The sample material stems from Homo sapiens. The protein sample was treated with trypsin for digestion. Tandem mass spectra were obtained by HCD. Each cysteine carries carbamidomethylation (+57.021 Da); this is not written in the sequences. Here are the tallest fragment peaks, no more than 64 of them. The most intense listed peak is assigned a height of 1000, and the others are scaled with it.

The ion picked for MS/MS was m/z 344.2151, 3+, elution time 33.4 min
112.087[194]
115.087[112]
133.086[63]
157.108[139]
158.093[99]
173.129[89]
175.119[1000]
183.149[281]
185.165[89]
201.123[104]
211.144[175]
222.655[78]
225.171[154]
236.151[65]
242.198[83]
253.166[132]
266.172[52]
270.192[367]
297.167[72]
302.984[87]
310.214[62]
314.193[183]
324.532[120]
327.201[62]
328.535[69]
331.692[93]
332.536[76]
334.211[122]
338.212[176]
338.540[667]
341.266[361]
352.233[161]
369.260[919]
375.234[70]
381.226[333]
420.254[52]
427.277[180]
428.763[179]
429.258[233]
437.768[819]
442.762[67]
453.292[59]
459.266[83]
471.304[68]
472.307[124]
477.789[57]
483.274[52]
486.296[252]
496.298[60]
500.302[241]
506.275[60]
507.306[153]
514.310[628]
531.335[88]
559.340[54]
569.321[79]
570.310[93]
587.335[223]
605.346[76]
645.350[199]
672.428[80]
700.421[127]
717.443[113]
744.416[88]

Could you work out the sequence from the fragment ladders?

A neutral mass of 1029.623 Da follows from the precursor at m/z 344.2151 with charge 3+.

b ladder, starting at 1.007 for a proton, read from the N-terminus:
b2 270.192: +269.185 = a gap that may be L/I + R (this step gives no order)
b3 369.260: +99.068 = V
b4 500.302: +131.042 = M
b5 587.335: +87.033 = S
b6 700.421: +113.086 = L/I
How far from the last b ion to MH+ minus water? 312.20 = a mass that would fit R + R

The steps fix (269.185 Da)VMSL(312.20 Da), where a mass stands for residues that they leave open. Read L as L or I.

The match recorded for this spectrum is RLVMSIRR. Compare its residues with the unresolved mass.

Gap 269.185 -> RL (269.185)
Gap 312.20 -> RR (312.202)
The peptide's calculated mass is 1029.623 Da.

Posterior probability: 99%
Assignments: 112.087 Imm-R-NH3; 157.108 y1-H2O; 158.093 y1-NH3; 173.129 int SI-CO; 175.119 y1; 201.123 int SI; 222.655 y3 2+; 242.198 a2; 253.166 b2-NH3; 266.172 y4 2+; 270.192 b2; 314.193 y2-NH3; 331.692 y5 2+; 338.212 prec-H2O 3+; 338.540 prec-NH3 3+; 341.266 a3; 352.233 b3-NH3; 369.260 b3; 381.226 y6 2+; 420.254 b7-NH3 2+; 427.277 y3-NH3; 428.763 b7 2+; 429.258 y7-NH3 2+; 437.768 y7 2+; 472.307 a4; 483.274 b4-NH3; 500.302 b4; 514.310 y4-NH3; 531.335 y4; 559.340 a5; 569.321 b5-H2O; 570.310 b5-NH3; 587.335 b5; 645.350 y5-NH3; 700.421 b6; 744.416 y6-NH3